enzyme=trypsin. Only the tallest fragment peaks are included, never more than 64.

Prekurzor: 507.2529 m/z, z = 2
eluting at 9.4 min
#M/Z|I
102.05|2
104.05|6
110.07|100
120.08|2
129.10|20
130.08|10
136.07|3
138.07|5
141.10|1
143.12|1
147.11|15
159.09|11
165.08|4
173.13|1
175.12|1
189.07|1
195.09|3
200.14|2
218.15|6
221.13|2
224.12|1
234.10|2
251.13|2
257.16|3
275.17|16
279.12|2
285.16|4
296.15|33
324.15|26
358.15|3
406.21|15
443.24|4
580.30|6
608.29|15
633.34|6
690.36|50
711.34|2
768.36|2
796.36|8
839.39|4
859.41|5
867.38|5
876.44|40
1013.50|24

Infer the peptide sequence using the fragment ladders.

The 2+ precursor ion, m/z 507.2529, has neutral mass 1012.491 Da.

y series read C-terminus first; origin at water plus a proton (19.018):
y1 147.11: +128.09 = K
y2 218.15: +71.04 = A
y3 275.17: +57.02 = G
y4 406.21: +131.04 = M
y? 633.34: +227.13 = a gap (could be A + R, or L/I + N, or Q + V, in either order)
y? 690.36: +57.02 = G
y? 876.44: +186.08 = W
Gap between the last y ion and the whole peptide (MH+): 137.06 = H

b ions, from the N-terminus, starting at a proton (1.007):
b2 324.15: +323.14 = a gap (could be H + W, in either order)
b? 608.29: +284.14 = a gap (could be F + H, or Q + R, in either order)
b? 796.36: +188.07 = a gap (could be G + M, or S + T, in either order)
Beyond the last b ion, up to the whole peptide (MH+, less water): 199.13 = a gap (could be A + K, in either order)

Reading, N- to C-terminus: HWG{227.13}MGAK (unresolved stretches are given as masses).

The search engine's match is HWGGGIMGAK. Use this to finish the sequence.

The gap of 227.13 is GGI, calculated 227.127.
Whole peptide: calculated 1012.491 Da, measured 1012.491.

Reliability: 0.99
Ion assignments: 104.05 [imm M]; 110.07 [imm H]; 147.11 [y1]; 159.09 [imm W]; 189.07 [int(MG)]; 200.14 [y2-H2O]; 218.15 [y2]; 257.16 [y3-H2O]; 275.17 [y3]; 285.16 [int(GGGI)]; 296.15 [a2]; 324.15 [b2]; 358.15 [int(WGGG)]; 406.21 [y4]; 580.30 [a6]; 608.29 [b6]; 633.34 [y7]; 690.36 [y8]; 768.36 [a8]; 796.36 [b8]; 859.41 [y9-NH3]; 876.44 [y9]; 1013.50 [precursor]